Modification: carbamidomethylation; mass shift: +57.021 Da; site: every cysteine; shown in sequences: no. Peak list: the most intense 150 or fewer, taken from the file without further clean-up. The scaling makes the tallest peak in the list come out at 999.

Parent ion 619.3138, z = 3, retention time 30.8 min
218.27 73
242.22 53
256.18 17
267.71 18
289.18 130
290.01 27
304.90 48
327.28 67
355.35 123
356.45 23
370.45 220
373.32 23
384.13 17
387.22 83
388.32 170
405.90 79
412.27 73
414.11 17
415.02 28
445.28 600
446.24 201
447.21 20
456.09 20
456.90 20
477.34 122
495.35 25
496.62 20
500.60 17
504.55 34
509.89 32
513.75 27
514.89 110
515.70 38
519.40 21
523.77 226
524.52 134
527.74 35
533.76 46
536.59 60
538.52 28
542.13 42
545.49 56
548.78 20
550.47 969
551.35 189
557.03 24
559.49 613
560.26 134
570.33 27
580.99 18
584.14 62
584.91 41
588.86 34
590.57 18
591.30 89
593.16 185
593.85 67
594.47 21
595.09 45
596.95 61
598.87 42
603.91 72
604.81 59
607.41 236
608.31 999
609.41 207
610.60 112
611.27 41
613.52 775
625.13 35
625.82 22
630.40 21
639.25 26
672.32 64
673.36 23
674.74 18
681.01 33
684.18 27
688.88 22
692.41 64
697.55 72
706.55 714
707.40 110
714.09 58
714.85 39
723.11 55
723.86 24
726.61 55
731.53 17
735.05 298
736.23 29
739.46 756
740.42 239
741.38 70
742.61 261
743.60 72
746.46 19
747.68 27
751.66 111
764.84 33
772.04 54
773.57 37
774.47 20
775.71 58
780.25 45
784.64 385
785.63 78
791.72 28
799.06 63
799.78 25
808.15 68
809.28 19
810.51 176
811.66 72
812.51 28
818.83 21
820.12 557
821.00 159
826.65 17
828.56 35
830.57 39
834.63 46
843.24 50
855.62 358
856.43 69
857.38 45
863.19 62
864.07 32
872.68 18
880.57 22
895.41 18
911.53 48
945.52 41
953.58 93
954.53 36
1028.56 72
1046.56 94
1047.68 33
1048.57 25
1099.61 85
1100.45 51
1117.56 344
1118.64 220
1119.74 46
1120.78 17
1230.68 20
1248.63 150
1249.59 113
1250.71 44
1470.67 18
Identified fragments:
218.27: y2 +AK
289.18: y3 +A
388.32: y4 +V
445.28: y5 +G
608.31: y6 +Y
739.46: y7 +M
370.45: y7++
810.51: y8 +A
911.53: y9 +T
513.75: y10++ +D
593.16: y12++ +TG
751.66: y15++ +GPY
242.22: b3 +IGA
355.35: b4 +L
412.27: b5 +G
672.32: b7 +PY
773.57: b8 +T
387.22: b8++
830.57: b9 +G
945.52: b10 +D
1046.56: b11 +T
523.77: b11++
1117.56: b12 +A
559.49: b12++
1248.63: b13 +M
706.55: b14++ +Y
735.05: b15++ +G
784.64: b16++ +V
820.12: b17++ +A
855.62: b18++ +A
591.30: y6-NH3
742.61: y15-H2O++
1028.56: b11-H2O
514.89: b11-H2O++
1099.61: b12-H2O
550.47: b12-H2O++
613.52: precursor-H2O+++
356.45: b4 isotope
446.24: y5 isotope
609.41: y6 isotope
673.36: b7 isotope
740.42: y7 isotope
774.47: b8 isotope
811.66: y8 isotope
1047.68: b11 isotope
1100.45: b12-H2O isotope
1118.64: b12 isotope
1249.59: b13 isotope
Match: IGALGPYTGDTAMYGVAAK (very high)
Mods: none
Mass error: +0.5 ppm
Explained intensity: 70%
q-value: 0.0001
Residues whose order the peaks leave open: I1-A3, P6-Y7

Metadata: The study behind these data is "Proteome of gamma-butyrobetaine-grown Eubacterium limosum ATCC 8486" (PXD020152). Source species: Eubacterium limosum. Conditions of this sample: strain: ATCC 8486; genome: CP019962.1; material: cells; treatment: gamma-butyrobetaine as growth substrate; dose: 50 mM; medium: defined anaerobic low salt medium. Digestion enzyme: trypsin. Analysis was carried out on Orbitrap Fusion. Low-resolution MS/MS; allow 0.5 m/z on fragment masses.